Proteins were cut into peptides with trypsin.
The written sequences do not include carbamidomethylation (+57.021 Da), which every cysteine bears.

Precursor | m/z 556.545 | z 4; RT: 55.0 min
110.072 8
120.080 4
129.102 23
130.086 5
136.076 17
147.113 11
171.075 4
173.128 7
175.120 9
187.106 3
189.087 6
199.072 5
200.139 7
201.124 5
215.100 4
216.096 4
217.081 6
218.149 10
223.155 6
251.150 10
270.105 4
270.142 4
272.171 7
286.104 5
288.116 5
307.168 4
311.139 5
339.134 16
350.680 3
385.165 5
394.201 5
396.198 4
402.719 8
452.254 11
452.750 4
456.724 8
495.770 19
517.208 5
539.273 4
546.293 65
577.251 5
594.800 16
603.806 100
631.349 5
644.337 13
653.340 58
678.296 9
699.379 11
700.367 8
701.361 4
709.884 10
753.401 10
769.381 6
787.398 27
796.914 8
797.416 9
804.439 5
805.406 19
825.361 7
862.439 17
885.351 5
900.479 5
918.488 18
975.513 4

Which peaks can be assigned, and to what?
ion	m/z
y1 +R	175.120
y2 +P	272.171
y7	804.439
y7^2	402.719
y8^2 +V	452.254
y9^2 +S	495.770
y10^2 +T	546.293
y11^2 +D	603.806
y12^2 +V	653.340
y13^2 +L	709.884
y14^2 +S	753.401
y15^2 +S	796.914
b8	805.406
b9 +L	918.488
y11-H2O^2	594.800
y12-H2O^2	644.337
b6-H2O^2	307.168
b7-H2O	700.367
b8-H2O	787.398
b8-H2O^2	394.201
b9-H2O	900.479
b14-H2O^2	701.361
internal ST-H2O	171.075
internal SL-CO	173.128
internal VS	187.106
internal ST	189.087
internal DT-H2O	199.072
internal SL	201.124
internal SQ	216.096
internal DT	217.081
y15^2 isotope	797.416

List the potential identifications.
KVSQSTSSLVDTSVSTTSRPR (confidence 99%)

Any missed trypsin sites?
1 missed, following K1.